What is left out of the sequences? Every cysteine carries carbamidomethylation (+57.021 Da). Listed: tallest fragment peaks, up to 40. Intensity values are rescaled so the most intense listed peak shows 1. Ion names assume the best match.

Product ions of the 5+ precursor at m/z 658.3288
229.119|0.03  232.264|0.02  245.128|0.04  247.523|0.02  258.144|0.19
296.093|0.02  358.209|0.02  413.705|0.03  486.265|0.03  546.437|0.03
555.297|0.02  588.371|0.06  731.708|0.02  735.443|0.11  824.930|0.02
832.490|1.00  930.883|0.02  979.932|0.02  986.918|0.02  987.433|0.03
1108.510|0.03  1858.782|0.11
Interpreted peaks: {"int(ID)": 229.12, "int(PF)": 245.13, "b3": 258.14, "int(LPF)": 358.21, "y5": 588.37, "y6": 735.44, "y7": 832.49}
Proposed sequence: SGIIDFDDFAHSRDHCLEVQLPFLQSIK
Certainty: 0.60
Runners-up: none found
Observed mass: 3286.608 Da

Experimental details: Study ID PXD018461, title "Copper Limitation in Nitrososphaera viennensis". Species: Nitrososphaera viennensis EN76. The sample: strain: EN76; material: cells; treatment: copper limitation (TETA chelator); time: 13 days; extract: TRIzol protein extract. Digestion of the proteins employed trypsin. The experiment used Q Exactive Plus as its mass spectrometer. Fragment m/z values are singly charged equivalents where a charge could be assigned, and as recorded otherwise.